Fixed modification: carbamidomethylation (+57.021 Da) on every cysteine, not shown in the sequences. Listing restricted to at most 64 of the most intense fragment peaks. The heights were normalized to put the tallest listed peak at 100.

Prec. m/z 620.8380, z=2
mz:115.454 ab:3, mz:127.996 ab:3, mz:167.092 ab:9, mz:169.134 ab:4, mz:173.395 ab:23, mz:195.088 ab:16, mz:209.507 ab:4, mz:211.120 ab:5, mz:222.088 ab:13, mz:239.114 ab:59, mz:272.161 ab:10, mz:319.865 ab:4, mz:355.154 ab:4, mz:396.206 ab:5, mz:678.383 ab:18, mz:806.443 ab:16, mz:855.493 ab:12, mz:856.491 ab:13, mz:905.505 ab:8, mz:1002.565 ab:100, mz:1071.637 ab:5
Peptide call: THPVGAPTYGLK
ID confidence: 0.90
Also possible: -
Modified residues: none; Calculated monoisotopic mass: 1239.6612 Da; Protein: Penicillin-binding protein PbpB (pbpB1, A0A0D8FXR8); Observed mass: 1239.661 Da
Peaks accounted for: 1002.565 is y10, 239.114 is b2, 678.383 is y6, 806.443 is y8, 905.505 is y9, 211.120 is a2

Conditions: This sample is of Ferrimicrobium acidiphilum DSM 19497 origin. Sample conditions: run type: fraction series; strain: DSM 19497; material: cells; fraction: basic reverse phase fraction 01. The peptides come from proteins digested with trypsin. Instrument: Orbitrap Fusion, HCD.